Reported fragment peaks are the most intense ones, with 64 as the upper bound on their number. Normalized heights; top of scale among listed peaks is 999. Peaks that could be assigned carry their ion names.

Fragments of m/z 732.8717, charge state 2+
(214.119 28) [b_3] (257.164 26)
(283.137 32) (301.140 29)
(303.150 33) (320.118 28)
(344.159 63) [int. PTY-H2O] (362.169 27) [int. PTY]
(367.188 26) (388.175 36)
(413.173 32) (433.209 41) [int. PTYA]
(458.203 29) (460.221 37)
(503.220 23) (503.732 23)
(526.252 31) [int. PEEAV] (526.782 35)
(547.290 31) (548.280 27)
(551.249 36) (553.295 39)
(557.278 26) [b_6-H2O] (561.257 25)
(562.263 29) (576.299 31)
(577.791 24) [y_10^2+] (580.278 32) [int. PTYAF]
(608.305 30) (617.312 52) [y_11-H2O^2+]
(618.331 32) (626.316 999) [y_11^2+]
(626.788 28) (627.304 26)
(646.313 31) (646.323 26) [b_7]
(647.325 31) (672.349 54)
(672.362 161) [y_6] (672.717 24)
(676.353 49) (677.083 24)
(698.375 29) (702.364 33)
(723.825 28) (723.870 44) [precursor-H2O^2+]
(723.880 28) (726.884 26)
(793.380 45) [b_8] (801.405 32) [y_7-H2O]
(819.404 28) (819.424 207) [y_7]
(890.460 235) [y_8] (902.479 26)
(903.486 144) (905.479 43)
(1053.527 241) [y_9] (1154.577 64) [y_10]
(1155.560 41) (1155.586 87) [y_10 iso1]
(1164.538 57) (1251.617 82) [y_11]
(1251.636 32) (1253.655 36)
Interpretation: GGVPTYAFPEEAVK (highly likely, 90%)
Formula: C68H101N15O21 | Calculated mass: 1463.7296 Da | Error: -0.5 ppm | Matched intensity: 63% | Cleavages seen: 6 of 13 | Protein match: Acetate--CoA ligase [ADP-forming] I (NEF87_001703, A0ABY6HPG9) | Location: 432-445 | Species: Candidatus Lokiarchaeum | Neutral mass: 1463.729 Da | Stretches of unproven order: G1-V3, P9-K14

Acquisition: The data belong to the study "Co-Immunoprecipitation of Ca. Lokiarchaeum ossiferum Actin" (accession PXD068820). Sampled organism(s): Candidatus Lokiarchaeum ossiferum. Sample conditions: material: formaldehyde-crosslinked cell lysate; treatment: anti-Lokiactin antibody pull-down; extract: immunoprecipitation, on-bead digest. Digestion: trypsin. Spectra from timsTOF HT.